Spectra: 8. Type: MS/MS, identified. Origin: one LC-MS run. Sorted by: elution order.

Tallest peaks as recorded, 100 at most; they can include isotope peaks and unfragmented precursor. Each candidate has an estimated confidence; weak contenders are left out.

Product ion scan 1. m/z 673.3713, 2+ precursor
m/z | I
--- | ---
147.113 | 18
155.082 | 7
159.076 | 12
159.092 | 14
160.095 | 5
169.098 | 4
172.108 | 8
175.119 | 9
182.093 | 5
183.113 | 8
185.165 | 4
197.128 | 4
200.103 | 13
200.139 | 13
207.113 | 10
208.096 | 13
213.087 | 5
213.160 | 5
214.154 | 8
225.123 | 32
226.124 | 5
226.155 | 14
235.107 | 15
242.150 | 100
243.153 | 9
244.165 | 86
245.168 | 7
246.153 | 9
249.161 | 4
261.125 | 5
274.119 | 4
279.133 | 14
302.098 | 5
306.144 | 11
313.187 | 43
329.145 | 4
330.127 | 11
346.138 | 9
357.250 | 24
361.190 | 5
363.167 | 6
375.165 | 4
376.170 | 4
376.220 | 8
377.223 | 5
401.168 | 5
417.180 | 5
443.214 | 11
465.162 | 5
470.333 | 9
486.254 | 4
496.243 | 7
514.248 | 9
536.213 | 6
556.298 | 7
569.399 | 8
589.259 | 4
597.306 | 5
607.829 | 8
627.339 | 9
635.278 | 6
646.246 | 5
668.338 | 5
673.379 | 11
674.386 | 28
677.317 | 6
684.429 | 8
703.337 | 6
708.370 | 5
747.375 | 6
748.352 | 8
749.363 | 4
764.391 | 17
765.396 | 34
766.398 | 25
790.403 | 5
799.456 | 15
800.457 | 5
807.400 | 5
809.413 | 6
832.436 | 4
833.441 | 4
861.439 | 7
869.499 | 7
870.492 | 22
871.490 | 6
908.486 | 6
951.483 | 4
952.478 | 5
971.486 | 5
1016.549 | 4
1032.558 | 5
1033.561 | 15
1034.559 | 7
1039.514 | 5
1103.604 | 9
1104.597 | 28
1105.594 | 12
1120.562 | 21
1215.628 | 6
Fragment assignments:
147.113	y1
244.165	y2
357.250	y3
470.333	y4
569.399	y5
684.429	y6
799.456	y7
870.492	y8
1033.561	y9
1104.597	y10
242.150	b2
313.187	b3
226.155	y2-H2O
1215.628	y11-NH3
607.829	y11-H2O²⁺
225.123	b2-NH3
971.486	b9-H2O
214.154	a2
172.108	internal-QA-CO
185.165	internal-VL-CO
200.103	internal-QA
207.113	internal-AY-CO
213.160	internal-VL
235.107	internal-AY
302.098	internal-AN[Deamidated]D
306.144	internal-AYA
330.127	internal-N[Deamidated]DV
363.167	internal-QAY
401.168	internal-AN[Deamidated]DV
443.214	internal-N[Deamidated]DVL
465.162	internal-YAN[Deamidated]D
226.124	b2-NH3+i
243.153	b2+i
245.168	y2+i
800.457	y7+i
871.490	y8+i
1034.559	y9+i
1105.594	y10+i
Likeliest peptide: IQAYAN[Deamidated]DVLLPK 0.99
PTMs: deamidation on N6 | Theoretical neutral mass: 1344.7289 Da | Precursor error: -0.6 ppm | Intensity explained: 55% | Protein's organism: Cupriavidus metallidurans

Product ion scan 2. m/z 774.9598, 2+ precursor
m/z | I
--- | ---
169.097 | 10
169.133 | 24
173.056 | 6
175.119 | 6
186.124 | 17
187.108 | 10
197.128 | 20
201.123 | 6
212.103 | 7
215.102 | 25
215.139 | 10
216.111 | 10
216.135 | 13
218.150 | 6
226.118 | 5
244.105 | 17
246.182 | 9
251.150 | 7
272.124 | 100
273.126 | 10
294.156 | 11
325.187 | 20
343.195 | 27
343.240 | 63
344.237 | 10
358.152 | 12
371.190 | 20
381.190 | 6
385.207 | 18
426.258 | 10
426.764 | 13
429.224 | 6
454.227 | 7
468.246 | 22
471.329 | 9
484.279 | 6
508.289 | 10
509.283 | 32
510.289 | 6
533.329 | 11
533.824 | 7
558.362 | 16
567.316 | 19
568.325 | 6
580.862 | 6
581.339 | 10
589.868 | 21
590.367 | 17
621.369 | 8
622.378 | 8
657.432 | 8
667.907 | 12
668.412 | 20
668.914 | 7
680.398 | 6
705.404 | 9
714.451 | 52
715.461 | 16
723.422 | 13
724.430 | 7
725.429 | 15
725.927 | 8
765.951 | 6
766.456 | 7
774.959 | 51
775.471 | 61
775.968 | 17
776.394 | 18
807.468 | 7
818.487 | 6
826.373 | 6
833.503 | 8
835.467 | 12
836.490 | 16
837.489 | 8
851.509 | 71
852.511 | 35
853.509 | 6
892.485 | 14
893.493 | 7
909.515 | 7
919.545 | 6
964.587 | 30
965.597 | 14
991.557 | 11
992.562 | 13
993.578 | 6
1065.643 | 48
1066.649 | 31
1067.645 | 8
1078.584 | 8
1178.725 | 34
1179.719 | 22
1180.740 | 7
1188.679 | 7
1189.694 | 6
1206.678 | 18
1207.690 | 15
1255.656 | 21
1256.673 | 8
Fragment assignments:
246.182	y2
343.240	y3
471.329	y4
558.362	y5
657.432	y6
714.451	y7
851.509	y8
426.258	y8²⁺
964.587	y9
1065.643	y10
533.329	y10²⁺
1178.725	y11
589.868	y11²⁺
667.907	y13²⁺
725.429	y14²⁺
215.102	b2
272.124	b3
371.190	b4
484.279	b5
835.467	b8
892.485	b9
991.557	b10
1078.584	b11
1206.678	b12
833.503	y8-H2O
580.862	y11-H2O²⁺
567.316	b6-H2O
680.398	b7-H2O
1188.679	b12-H2O
187.108	a2
343.195	a4
807.468	a8
765.951	parent-H2O²⁺
766.456	parent-NH3²⁺
774.959	parent²⁺
169.133	internal-PV-CO
173.056	internal-DG
197.128	internal-PV
215.139	internal-LT
216.135	internal-SK
251.150	internal-LH
294.156	internal-HGV
381.190	internal-HGVS
385.207	internal-DGVL
273.126	b3+i
568.325	b6-H2O+i
590.367	y11²⁺+i
668.412	y13²⁺+i
668.914	y13²⁺+2i
725.927	y14²⁺+i
852.511	y8+i
853.509	y8+2i
893.493	b9+i
965.597	y9+i
992.562	b10+i
1066.649	y10+i
1067.645	y10+2i
1179.719	y11+i
1207.690	b12+i
Likeliest peptide: VDGVLTLHGVSKPVK 0.99
PTMs: none | Theoretical neutral mass: 1547.9035 Da | Precursor error: +1.0 ppm | Intensity explained: 69% | Protein's organism: Cupriavidus metallidurans

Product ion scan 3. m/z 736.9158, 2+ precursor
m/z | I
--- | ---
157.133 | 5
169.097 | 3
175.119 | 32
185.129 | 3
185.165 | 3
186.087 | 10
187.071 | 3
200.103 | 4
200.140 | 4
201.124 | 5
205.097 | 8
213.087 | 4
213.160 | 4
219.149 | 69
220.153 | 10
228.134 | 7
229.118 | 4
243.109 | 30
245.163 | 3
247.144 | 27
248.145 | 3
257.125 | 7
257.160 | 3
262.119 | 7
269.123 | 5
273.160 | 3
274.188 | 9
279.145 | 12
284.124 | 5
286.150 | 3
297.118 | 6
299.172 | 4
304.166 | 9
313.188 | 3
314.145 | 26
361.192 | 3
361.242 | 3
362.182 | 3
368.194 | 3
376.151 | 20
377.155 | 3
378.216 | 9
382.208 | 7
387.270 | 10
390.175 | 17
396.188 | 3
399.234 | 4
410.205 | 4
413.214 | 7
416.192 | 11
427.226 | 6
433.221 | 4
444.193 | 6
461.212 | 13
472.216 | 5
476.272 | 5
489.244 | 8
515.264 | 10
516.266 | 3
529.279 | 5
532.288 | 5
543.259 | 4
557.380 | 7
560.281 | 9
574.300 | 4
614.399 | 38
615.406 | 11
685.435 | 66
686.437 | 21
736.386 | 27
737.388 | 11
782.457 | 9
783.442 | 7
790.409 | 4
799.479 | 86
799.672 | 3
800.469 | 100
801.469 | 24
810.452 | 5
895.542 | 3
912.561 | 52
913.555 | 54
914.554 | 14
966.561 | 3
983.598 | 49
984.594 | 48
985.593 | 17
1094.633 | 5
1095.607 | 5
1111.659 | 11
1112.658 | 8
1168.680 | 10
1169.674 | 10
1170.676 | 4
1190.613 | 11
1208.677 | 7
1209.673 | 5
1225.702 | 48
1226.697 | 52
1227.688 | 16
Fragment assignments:
175.119	y1
274.188	y2
387.270	y3
557.380	y5
614.399	y6
685.435	y7
799.479	y8
912.561	y9
983.598	y10
1111.659	y11
1168.680	y12
1225.702	y13
247.144	b2
304.166	b3
489.244	b5
560.281	b6
257.160	y2-NH3
782.457	y8-NH3
895.542	y9-NH3
1094.633	y11-NH3
1208.677	y13-NH3
472.216	b5-NH3
543.259	b6-NH3
219.149	a2
532.288	a6
157.133	internal-AI-CO
185.129	internal-AI
185.165	internal-IV-CO
186.087	internal-GQ
200.103	internal-QA
200.140	internal-IN-CO
205.097	internal-FG
213.160	internal-IV
228.134	internal-IN
243.109	internal-GGQ
257.125	internal-GQA
262.119	internal-FGG
299.172	internal-AIN
313.188	internal-QAI
314.145	internal-GGQA
390.175	internal-FGGQ
220.153	a2+i
248.145	b2+i
615.406	y6+i
686.437	y7+i
984.594	y10+i
985.593	y10+2i
1112.658	y11+i
1169.674	y12+i
1170.676	y12+2i
1209.673	y13-NH3+i
1226.697	y13+i
Likeliest peptide: VFGGQAINAGGIIVR with an M+1 precursor 0.90
PTMs: none | Theoretical neutral mass: 1470.8307 Da | Intensity explained: 66% | Protein's organism: Cupriavidus metallidurans

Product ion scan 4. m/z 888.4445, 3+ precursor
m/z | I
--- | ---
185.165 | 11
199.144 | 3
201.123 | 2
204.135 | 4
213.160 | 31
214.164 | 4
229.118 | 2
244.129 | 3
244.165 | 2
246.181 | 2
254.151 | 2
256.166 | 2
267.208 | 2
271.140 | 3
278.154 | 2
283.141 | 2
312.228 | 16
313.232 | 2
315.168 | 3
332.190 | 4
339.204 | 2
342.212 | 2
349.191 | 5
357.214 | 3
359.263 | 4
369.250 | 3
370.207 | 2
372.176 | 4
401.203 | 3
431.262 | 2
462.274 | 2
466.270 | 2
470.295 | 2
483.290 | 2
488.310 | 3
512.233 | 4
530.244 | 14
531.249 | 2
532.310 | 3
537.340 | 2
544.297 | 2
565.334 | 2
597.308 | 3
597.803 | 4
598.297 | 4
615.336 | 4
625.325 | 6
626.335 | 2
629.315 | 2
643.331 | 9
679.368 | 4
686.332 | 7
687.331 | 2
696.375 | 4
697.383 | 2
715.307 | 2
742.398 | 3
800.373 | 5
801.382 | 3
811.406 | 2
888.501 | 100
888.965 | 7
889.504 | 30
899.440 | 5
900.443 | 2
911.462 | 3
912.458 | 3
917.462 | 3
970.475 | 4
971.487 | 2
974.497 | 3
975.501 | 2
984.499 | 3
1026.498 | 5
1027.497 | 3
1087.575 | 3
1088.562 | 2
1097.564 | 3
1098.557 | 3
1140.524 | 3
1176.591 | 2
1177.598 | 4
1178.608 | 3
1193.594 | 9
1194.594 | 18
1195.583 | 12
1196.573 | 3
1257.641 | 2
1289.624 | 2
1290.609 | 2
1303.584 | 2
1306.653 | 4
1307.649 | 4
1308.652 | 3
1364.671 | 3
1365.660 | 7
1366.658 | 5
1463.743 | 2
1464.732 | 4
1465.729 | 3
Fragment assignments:
244.165	y2
686.332	y6
800.373	y7
899.440	y8
970.475	y9
917.462	b9
974.497	b10
1087.575	b11
544.297	b11²⁺
254.151	b3-NH3
1257.641	b13-H2O
687.331	y6+i
801.382	y7+i
900.443	y8+i
971.487	y9+i
975.501	b10+i
Likeliest peptide: KAAPDGYTIGISTVSTMAVNPAC[Carbamidomethyl]NPK 0.90
PTMs: carbamidomethylation on C23 | Theoretical neutral mass: 2662.3095 Da | Precursor error: +0.8 ppm | Intensity explained: 10% | Protein's organism: Cupriavidus metallidurans

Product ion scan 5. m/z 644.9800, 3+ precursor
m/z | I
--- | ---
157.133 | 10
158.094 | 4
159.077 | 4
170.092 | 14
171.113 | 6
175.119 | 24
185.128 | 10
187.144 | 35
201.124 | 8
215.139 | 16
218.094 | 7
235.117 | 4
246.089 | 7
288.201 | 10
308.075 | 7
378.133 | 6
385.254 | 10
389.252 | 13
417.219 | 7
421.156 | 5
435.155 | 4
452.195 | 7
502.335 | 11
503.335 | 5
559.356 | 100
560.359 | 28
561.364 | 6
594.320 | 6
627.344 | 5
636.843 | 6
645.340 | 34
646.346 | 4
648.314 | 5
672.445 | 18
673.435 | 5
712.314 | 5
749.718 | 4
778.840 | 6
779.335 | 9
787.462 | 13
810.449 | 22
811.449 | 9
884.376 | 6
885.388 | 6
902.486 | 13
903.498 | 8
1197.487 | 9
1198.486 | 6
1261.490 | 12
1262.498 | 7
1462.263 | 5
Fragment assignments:
175.119	y1
288.201	y2
389.252	y3
502.335	y4
559.356	y5
672.445	y6
787.462	y7
902.486	y8
452.195	b3
712.314	b5
884.376	b7
1261.490	b10
158.094	y1-NH3
648.314	b5-CH4SO
1197.487	b10-CH4SO
171.113	internal-IG
187.144	internal-LT-CO
215.139	internal-LT
308.075	internal-C[Carbamidomethyl]M[Oxidation]
421.156	internal-C[Carbamidomethyl]M[Oxidation]L
435.155	internal-N[Deamidated]GFD
503.335	y4+i
560.359	y5+i
561.364	y5+2i
1198.486	b10-CH4SO+i
1262.498	b10+i
Likeliest peptide: KYC[Carbamidomethyl]M[Oxidation]LN[Deamidated]GFDDIGLTLR 0.90
PTMs: carbamidomethylation on C3, oxidation on M4 and deamidation on N6 | Theoretical neutral mass: 1931.9121 Da | Precursor error: +3.1 ppm | Intensity explained: 63% | Protein's organism: Cupriavidus metallidurans

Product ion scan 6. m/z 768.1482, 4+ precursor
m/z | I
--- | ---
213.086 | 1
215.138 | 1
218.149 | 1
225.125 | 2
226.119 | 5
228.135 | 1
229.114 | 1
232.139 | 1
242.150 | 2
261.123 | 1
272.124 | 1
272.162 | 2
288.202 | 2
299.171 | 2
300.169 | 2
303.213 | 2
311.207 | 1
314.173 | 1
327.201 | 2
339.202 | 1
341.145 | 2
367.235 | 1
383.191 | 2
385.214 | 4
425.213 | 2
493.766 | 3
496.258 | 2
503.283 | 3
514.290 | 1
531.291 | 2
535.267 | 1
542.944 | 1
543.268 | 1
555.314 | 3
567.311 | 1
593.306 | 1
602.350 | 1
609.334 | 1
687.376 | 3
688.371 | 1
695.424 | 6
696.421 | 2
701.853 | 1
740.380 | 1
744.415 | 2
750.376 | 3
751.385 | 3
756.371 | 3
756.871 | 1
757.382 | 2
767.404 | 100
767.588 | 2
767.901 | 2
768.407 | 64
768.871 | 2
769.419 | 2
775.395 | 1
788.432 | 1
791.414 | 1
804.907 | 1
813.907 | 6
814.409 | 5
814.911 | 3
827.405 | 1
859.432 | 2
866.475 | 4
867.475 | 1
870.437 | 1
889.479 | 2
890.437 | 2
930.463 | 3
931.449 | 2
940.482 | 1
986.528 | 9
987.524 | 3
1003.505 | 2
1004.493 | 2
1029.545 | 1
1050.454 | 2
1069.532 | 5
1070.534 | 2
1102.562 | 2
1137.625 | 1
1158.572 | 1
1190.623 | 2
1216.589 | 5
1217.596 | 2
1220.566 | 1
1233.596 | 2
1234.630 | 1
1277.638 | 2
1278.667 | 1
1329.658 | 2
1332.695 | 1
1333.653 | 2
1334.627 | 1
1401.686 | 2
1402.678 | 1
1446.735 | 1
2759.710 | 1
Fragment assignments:
288.202	y2
531.291	y4
687.376	y6
859.432	y8
930.463	y9
1029.545	y10
1158.572	y11
1401.686	y13
813.907	y15²⁺
542.944	y15³⁺
870.437	y16²⁺
229.114	b2
593.306	b6
756.371	b7
827.405	b8
940.482	b9
1069.532	b10
535.267	b10²⁺
1216.589	b11
1329.658	b12
804.907	y15-H2O²⁺
272.162	a3
767.901	parent⁴⁺
228.135	internal-AGV
242.150	internal-LAG
272.124	internal-DGV
314.173	internal-ALE
339.202	internal-IPQ
341.145	internal-PQN[Deamidated]
503.283	internal-LEFL
814.409	y15²⁺+i
814.911	y15²⁺+2i
1070.534	b10+i
1217.596	b11+i
1402.678	y13+i
Likeliest peptide: DLAGVHYALEFLIPQN[Deamidated]KEVAGDGVNEIR with an M+1 precursor 0.90
PTMs: deamidation on N16 | Theoretical neutral mass: 3067.5615 Da | Intensity explained: 20% | Protein's organism: Cupriavidus metallidurans

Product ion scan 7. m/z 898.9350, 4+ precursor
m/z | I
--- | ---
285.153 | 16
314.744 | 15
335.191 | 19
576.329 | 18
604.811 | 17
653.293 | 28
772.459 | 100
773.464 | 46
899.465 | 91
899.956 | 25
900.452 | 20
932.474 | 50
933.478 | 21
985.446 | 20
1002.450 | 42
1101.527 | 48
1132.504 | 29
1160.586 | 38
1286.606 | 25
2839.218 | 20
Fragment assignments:
335.191	y3
576.329	y6
772.459	y8
932.474	y9
1160.586	y11
653.293	b6
1002.450	b9
1101.527	b10
1286.606	b12
285.153	internal-VGQ
773.464	y8+i
933.478	y9+i
Likeliest peptide: GEHSEITTFVGQTVDSELSGNMIDLC[Carbamidomethyl]PVGALTSK 0.90
PTMs: carbamidomethylation on C26 | Theoretical neutral mass: 3591.7073 Da | Precursor error: +1.0 ppm | Intensity explained: 66% | Protein's organism: Cupriavidus metallidurans

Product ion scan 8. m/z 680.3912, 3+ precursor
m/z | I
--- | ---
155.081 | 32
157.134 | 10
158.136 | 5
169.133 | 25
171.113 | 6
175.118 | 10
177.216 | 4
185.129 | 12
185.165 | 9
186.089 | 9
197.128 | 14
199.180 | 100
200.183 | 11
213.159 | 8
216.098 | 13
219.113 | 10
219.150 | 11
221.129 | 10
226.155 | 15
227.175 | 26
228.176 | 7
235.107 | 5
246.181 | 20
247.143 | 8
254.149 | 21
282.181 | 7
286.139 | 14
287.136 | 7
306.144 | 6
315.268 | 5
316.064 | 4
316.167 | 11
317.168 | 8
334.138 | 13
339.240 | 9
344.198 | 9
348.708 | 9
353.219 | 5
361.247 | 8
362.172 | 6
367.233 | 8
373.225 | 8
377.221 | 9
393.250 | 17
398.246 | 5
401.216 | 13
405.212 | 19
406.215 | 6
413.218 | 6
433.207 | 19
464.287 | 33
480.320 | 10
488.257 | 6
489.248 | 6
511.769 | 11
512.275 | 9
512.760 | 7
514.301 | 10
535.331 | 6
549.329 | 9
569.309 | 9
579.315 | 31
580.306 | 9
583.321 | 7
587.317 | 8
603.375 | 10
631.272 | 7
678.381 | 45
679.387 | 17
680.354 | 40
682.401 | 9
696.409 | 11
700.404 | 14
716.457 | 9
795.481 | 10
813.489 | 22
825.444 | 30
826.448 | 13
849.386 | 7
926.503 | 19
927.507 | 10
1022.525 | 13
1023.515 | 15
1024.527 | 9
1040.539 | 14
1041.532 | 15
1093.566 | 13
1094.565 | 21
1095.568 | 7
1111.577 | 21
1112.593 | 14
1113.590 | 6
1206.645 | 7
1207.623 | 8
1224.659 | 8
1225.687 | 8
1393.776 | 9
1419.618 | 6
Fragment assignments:
246.181	y2
393.250	y3
197.128	y3²⁺
464.287	y4
579.315	y5
678.381	y6
825.444	y7
926.503	y8
1040.539	y9
1111.577	y10
1224.659	y11
227.175	b2
480.320	b5
813.489	b8
1022.525	y9-H2O
1023.515	y9-NH3
511.769	y9-H2O²⁺
1093.566	y10-H2O
1094.565	y10-NH3
1206.645	y11-H2O
1207.623	y11-NH3
696.409	b7-H2O
795.481	b8-H2O
199.180	a2
155.081	internal-GP
157.134	internal-IA-CO
171.113	internal-IG
185.129	internal-IA
185.165	internal-VI-CO
186.089	internal-AN
213.159	internal-VI
216.098	internal-NT
219.113	internal-AF
219.150	internal-VF-CO
235.107	internal-FS
247.143	internal-VF
254.149	internal-GPV
286.139	internal-VDA
287.136	internal-ANT
334.138	internal-DAF
344.198	internal-PVF
362.172	internal-FVD
367.233	internal-IGPV
401.216	internal-GPVF
433.207	internal-FVDA
200.183	a2+i
512.275	y9-H2O²⁺+i
679.387	y6+i
826.448	y7+i
927.507	y8+i
1024.527	y9-NH3+i
1095.568	y10-NH3+i
Likeliest peptide: IIGPVFSVIANTFVDAFVK with an M+2 precursor 0.90
PTMs: none | Theoretical neutral mass: 2036.1346 Da | Intensity explained: 66% | Protein's organism: Cupriavidus metallidurans

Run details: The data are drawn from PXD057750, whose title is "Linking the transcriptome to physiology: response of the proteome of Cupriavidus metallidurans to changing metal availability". Organism(s): Cupriavidus metallidurans CH34. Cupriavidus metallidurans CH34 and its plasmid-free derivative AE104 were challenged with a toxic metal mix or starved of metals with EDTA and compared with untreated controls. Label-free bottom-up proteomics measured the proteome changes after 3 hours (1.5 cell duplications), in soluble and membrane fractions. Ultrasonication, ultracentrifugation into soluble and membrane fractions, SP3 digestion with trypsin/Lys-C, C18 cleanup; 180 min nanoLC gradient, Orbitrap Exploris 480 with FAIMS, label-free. Experimental condition: medium: Tris-buffered mineral salt medium with sodium gluconate. Digest: trypsin. The spectra come from Orbitrap Exploris 480, and fragmentation was by HCD.